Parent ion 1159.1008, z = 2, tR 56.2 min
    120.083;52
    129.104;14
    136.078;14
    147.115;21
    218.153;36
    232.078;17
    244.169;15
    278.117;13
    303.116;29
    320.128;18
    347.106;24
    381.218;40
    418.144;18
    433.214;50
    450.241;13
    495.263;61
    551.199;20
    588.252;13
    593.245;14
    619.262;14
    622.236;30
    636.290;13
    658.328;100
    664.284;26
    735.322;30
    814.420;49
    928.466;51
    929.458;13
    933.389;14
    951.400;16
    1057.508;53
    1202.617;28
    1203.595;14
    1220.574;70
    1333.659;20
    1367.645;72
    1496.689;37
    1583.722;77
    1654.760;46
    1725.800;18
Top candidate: IVDEELTALMGGEQSTIQSAPK
Confidence in the match: possible
Other contenders: none
Labelled peaks: 147.115: y1; 244.169: y2; 1202.617: y12; 1333.659: y13; 814.420: y8-NH3; 658.328: y13-H2O²⁺

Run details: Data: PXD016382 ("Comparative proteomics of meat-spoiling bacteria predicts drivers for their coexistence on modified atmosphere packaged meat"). Sample conditions: material: bacterial cells; medium: meat simulation medium; time: exponential growth phase. enzyme=trypsin. Instrument: Q Exactive HF-X (fragmentation by HCD).